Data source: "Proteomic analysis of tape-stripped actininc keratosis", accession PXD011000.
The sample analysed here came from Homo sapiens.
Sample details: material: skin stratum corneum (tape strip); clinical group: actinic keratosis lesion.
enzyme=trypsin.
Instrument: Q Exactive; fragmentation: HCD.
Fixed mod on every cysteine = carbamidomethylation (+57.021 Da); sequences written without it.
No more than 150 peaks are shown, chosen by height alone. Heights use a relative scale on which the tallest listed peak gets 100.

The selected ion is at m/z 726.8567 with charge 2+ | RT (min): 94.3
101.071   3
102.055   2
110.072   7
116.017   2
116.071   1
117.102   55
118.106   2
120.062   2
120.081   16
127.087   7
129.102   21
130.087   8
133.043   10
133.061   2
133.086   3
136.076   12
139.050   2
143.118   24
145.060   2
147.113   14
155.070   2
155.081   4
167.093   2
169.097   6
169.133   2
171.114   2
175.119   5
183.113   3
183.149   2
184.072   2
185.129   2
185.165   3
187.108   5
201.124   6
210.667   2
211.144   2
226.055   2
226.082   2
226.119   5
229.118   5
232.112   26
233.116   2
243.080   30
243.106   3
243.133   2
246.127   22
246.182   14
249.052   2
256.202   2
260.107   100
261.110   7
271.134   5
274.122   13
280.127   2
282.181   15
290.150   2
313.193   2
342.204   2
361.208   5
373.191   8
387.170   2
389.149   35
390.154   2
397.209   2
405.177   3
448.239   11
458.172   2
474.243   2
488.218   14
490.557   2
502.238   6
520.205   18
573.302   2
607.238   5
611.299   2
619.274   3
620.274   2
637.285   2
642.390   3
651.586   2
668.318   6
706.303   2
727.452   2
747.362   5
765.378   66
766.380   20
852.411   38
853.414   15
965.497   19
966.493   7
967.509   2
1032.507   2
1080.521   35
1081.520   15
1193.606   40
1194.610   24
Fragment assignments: 147.113: y1 +K, 246.182: y2 +V, 361.208: y3 +D, 448.239: y4 +S, 611.299: y5 +Y, 765.378: y7 +PG, 852.411: y8 +S, 965.497: y9 +L, 1080.521: y10 +D, 1193.606: y11 +L, 260.107: b2 +VC, 373.191: b3 +L, 488.218: b4 +D, 129.102: y1-H2O, 130.087: y1-NH3, 747.362: y7-H2O, 474.243: y9-H2O(2+), 232.112: a2, 127.087: int. PG-CO, 155.081: int. PG, 183.113: int. LS-H2O, 201.124: int. LS, 229.118: int. LD, 246.127: int. CL-CO, 274.122: int. CL, 342.204: int. LDL, 389.149: int. CLD, 405.177: int. SPGY, 520.205: int. PGYSD, 619.274: int. PGYSDV, 133.043: immonium C(cam), 136.076: immonium Y, 233.116: a2+i, 261.110: b2+i, 390.154: int. CLD+i, 620.274: int. PGYSDV+i, 766.380: y7+i, 853.414: y8+i, 966.493: y9+i, 1081.520: y10+i, 1194.610: y11+i
Call: VCLDLSPGYSDVK (prob. 99%)
Modifications: only the fixed ones | Molecular formula: C63H101N15O22S | Monoisotopic mass: 1451.6966 Da | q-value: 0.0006 | Measured neutral mass: 1451.699 Da